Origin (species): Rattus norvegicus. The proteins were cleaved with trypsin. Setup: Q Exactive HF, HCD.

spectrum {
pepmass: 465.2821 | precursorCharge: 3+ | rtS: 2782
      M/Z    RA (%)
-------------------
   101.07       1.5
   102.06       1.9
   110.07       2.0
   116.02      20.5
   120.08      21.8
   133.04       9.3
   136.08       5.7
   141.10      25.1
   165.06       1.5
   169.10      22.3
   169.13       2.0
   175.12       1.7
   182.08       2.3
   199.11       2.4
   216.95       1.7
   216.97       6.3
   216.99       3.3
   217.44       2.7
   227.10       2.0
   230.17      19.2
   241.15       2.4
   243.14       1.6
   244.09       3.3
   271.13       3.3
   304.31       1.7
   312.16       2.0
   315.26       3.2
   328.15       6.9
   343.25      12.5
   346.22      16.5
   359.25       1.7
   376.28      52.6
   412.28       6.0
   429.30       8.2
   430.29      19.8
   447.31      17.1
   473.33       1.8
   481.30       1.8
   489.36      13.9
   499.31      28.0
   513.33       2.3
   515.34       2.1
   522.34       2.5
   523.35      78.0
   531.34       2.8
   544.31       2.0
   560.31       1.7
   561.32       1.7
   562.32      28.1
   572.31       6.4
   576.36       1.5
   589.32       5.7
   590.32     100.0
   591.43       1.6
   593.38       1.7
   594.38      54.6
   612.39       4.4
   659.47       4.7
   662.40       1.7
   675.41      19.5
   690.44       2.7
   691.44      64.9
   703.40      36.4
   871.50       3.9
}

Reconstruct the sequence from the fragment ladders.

The precursor is at m/z 465.2821, its charge is 3+, and its neutral mass is 1392.824 Da.

y ions: C-terminus first, starting mass water plus a proton (19.018):
y1 376.28: +357.26 = K(+229.16)
y2 523.35: +147.07 = F
y3 594.38: +71.03 = A
y4 691.44: +97.06 = P
Going from the last y ion to the whole peptide (MH+): 702.39 = a stretch of undetermined residues

b ladder from the N-terminus, baseline proton = 1.007:
b1 343.25: +342.24 = L/I with the terminal +229.16
b2 430.29: +87.04 = S
b3 590.32: +160.03 = C(+57.02)
b4 703.40: +113.08 = L/I
b6 871.50: +168.10 = possibly A + P
Spacing between the final b ion and MH+ minus water: 504.32 = possibly F + K(+229.16)

It matches [TMT6plex]-LSC[Carbamidomethyl]LPAFK[TMT6plex], which is 1392.820 Da by calculation. The steps do not tell L from I, so the letters chosen there are not shown by the ladders.

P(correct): 0.99
Interpreted peaks:
120.08: imm(F)
133.04: imm(C(cam))
141.10: PA-CO internal
169.10: PA internal
230.17: cleaved tag
315.26: a1
343.25: b1
346.22: y4 2+
359.25: y1-NH3
376.28: y1
412.28: b2-H2O
430.29: b2
523.35: y2
562.32: a3
572.31: b3-H2O
590.32: b3
594.38: y3
675.41: a4
691.44: y4
703.40: b4
871.50: b6